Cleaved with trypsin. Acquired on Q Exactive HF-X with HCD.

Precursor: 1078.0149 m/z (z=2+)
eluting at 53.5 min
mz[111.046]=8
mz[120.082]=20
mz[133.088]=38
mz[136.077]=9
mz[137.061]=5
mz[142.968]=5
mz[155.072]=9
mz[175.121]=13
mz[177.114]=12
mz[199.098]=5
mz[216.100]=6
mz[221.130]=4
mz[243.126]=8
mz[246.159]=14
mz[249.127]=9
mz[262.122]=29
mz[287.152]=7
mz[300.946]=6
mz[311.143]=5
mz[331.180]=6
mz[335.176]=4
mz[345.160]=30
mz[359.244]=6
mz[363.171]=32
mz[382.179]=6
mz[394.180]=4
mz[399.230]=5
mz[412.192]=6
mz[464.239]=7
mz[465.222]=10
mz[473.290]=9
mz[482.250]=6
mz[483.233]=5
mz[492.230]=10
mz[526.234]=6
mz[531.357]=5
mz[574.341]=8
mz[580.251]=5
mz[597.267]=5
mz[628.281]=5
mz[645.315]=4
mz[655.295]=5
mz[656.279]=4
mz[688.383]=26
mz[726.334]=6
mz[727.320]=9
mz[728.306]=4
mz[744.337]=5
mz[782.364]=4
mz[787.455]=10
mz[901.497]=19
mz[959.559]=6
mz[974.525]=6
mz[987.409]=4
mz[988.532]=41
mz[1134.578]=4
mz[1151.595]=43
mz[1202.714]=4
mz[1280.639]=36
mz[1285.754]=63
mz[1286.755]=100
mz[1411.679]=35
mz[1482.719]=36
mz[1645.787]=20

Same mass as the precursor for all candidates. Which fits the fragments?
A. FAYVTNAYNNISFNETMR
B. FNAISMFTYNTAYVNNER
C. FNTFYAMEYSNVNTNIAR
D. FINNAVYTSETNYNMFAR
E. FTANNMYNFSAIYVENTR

(C)

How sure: very high
Peak identities: imm F at 120.082 | imm Y at 136.077 | y1+ at 175.121 | internal-NT at 216.100 | internal-TF-CO at 221.130 | y2+ at 246.159 | internal-TF at 249.127 | b2+ at 262.122 | internal-FY at 311.143 | a3+ at 335.176 | b3-H2O+ at 345.160 | y3+ at 359.244 | b3+ at 363.171 | internal-FYA at 382.179 | internal-TFY-H2O at 394.180 | internal-TFY at 412.192 | y4+ at 473.290 | internal-TFYA at 483.233 | b4-H2O+ at 492.230 | internal-NTFY at 526.234 | y5+ at 574.341 | b5-H2O+ at 655.295 | b5-NH3+ at 656.279 | y6+ at 688.383 | b6-H2O+ at 726.334 | b6-NH3+ at 727.320 | b6+ at 744.337 | y7+ at 787.455 | y8+ at 901.497 | b8-NH3+ at 987.409 | y9+ at 988.532 | y10-NH3+ at 1134.578 | y10+ at 1151.595 | y11+ at 1280.639 | y12+ at 1411.679 | y13+ at 1482.719 | y14+ at 1645.787